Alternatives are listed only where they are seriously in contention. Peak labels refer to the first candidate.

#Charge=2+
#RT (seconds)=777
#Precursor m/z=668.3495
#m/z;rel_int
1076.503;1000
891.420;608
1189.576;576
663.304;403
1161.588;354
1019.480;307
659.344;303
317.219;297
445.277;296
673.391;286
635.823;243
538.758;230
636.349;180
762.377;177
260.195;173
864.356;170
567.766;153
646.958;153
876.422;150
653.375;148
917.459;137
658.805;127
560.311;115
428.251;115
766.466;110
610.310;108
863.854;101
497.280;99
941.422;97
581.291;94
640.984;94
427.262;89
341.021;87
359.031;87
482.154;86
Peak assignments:
260.195  y2 +IK
317.219  y3 +G
445.277  y4 +Q
673.391  y6 +VE
917.459  y8 +ED
663.304  b5
762.377  b6 +V
891.420  b7 +E
1019.480  b8 +Q
1076.503  b9 +G
538.758  b9^2
1189.576  b10 +I
428.251  y4-NH3
1161.588  a10
659.344  prec-H2O^2
Peptide call: VYREDVEQGIK
Confidence: 0.99
Calculated monoisotopic mass: 1334.6830 Da | Precursor error: +1.1 ppm | Cleavages seen: 7 of 10 | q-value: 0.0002 | From protein: PhoH-like protein (MXAN_4738, Q1D373) | Location: 85-95 | Species: Myxococcus xanthus | Observed mass: 1334.684 Da | Peptide ends: one end was not made by the enzyme | Residues the ladder does not order: V1-R3, E4-D5

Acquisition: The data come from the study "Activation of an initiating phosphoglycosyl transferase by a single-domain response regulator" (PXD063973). This sample is of Myxococcus xanthus DK 1622 origin. Recorded for this sample: strain: DK1622 background; material: cells. The peptides result from digestion with trypsin. Instrument: Orbitrap Exploris 480, HCD.